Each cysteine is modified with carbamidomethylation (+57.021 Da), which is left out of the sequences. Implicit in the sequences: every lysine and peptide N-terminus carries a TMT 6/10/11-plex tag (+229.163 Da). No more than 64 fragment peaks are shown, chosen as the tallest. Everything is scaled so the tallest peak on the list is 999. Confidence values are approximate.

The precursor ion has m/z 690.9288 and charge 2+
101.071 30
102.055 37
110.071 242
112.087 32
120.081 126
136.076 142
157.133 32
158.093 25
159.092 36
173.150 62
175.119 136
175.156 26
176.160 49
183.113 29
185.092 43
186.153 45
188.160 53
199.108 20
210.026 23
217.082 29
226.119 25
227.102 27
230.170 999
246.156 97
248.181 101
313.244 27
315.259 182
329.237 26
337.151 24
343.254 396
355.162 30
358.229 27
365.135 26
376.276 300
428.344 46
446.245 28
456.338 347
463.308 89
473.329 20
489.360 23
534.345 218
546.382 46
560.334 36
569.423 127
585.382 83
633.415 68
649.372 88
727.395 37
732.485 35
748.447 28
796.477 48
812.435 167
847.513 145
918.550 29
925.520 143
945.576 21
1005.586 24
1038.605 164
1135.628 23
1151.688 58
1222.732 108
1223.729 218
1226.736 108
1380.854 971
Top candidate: LLEYSGLK
Estimated confidence: confident
PTMs: only the fixed ones; Mass error: +0.0 ppm; Bond coverage: 7 of 7; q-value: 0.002; From protein: Alpha-2-macroglobulin-like protein 1 (A2ML1, A8K2U0); Neutral mass: 1379.843 Da
Assigned peaks: 102.055 -> Imm-E; 136.076 -> Imm-Y; 230.170 -> intact tag; 315.259 -> a1; 343.254 -> b1; 376.276 -> y1; 428.344 -> a2; 456.338 -> b2; 489.360 -> y2; 546.382 -> y3; 585.382 -> b3; 633.415 -> y4; 748.447 -> b4; 796.477 -> y5; 925.520 -> y6; 1005.586 -> b7; 1038.605 -> y7; 1380.854 -> prec

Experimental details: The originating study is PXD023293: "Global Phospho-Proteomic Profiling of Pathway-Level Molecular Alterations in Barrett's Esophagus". The sample originates from Homo sapiens. Protein digestion was performed with trypsin. Data were collected on Q Exactive HF-X. The peak lists were processed by MaxQuant, which moves fragments of known charge to their 1+ m/z.